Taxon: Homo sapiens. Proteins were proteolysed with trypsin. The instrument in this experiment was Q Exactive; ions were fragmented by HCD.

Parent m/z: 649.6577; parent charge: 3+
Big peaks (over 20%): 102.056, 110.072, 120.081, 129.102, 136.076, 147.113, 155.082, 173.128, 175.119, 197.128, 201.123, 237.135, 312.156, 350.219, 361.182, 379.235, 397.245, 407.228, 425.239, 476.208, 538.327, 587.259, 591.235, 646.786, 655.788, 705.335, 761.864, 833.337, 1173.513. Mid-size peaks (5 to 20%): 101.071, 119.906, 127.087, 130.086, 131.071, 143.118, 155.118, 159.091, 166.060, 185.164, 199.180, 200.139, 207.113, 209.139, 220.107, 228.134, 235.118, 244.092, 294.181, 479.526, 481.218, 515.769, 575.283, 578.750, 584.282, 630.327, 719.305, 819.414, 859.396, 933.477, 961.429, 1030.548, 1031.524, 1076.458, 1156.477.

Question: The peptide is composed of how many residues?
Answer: Length: 17 residues.

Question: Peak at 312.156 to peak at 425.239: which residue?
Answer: The gap equals 113.083 and corresponds to leucine or isoleucine (L/I), which has a residue mass of 113.084.

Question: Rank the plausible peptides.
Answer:
- (-17.03)-QLSILVHPDKNQDDADR	secure

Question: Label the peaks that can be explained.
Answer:
110.072  immonium H
1173.513  y10
175.119  y1
587.259  y10++
425.239  b4
655.788  y11++
237.135  VH internal
173.128  LS-CO internal
761.864  y13++
350.219  LVH internal
197.128  a2
476.208  y4
397.245  a4
361.182  y3
407.228  b4-H2O
591.235  y5
646.786  y11-H2O++
833.337  y7
538.327  b5
312.156  b3
201.123  LS internal
961.429  y8
578.750  y10-NH3++
1076.458  y9
1156.477  y10-NH3
207.113  b2-H2O
235.118  HP internal
101.071  immonium Q
244.092  QD internal
481.218  y8++
209.139  VH-CO internal

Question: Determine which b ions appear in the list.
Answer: b3, b4 and b5.

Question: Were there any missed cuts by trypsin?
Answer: The count is 1, after K10.

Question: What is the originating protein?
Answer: DnaJ homolog subfamily C member 8 (DNAJC8, O75937), residues 79 to 95.